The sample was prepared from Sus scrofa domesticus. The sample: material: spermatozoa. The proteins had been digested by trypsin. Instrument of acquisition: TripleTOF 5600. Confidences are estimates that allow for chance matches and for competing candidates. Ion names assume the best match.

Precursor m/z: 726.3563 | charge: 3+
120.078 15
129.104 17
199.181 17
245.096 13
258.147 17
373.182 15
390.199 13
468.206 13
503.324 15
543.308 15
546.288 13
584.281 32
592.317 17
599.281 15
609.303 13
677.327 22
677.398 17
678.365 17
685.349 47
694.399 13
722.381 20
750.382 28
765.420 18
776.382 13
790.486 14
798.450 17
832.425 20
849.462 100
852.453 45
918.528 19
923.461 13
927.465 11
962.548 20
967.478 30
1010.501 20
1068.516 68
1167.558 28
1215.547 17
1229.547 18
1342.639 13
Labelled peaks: 390.199 y3 +NEK | 546.288 y5 +GV | 677.327 y6 +M | 923.461 y8 +FV | 1167.558 y10 +PM[Oxidation] | 584.281 y10++ | 1010.501 b10 | 129.104 y1-H2O | 258.147 y2-H2O | 468.206 internal PSPDA | 120.078 imm. F
ID: VVIC[Carbamidomethyl]APSPDAPM[Oxidation]FVMGVNEK
Est. probability: 0.90
Chemical formula: C95H153N23O29S3
Theoretical neutral mass: 2176.0367 Da
Precursor error: +4.8 ppm
Backbone bonds with an ion: 5 of 19
Neutral mass: 2176.047 Da